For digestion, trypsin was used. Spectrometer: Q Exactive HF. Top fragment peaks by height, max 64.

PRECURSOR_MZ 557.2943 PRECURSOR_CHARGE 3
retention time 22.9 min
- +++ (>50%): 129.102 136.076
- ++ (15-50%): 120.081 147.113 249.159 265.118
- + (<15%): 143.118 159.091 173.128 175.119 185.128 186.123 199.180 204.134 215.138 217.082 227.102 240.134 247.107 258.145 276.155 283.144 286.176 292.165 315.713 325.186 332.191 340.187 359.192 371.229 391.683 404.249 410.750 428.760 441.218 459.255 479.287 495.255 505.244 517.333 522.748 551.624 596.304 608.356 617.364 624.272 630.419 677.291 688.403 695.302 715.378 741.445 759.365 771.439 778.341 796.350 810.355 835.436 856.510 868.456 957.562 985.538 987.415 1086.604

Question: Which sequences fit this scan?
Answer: EYYKETPEILKEK (confidence 99%)

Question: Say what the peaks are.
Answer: 129.102 is y1-18, 136.076 is imm. Y, 147.113 is y1, 258.145 is y2-18, 265.118 is a2, 276.155 is y2, 315.713 is y5^2+, 340.187 is int PEI, 359.192 is int KET, 371.229 is y6-18^2+, 404.249 is y3, 428.760 is y7^2+, 479.287 is y8^2+, 517.333 is y4, 551.624 is prec-17^3+, 630.419 is y5, 695.302 is b5-18, 741.445 is y6-18, 796.350 is b6-18, 835.436 is prec^2+, 856.510 is y7, 957.562 is y8, 1086.604 is y9

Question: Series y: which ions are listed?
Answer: y1, y2, y3, y4, y5, y7, y8 and y9.

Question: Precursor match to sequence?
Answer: Calculated m/z 557.2943 implies an error of 0.0 ppm.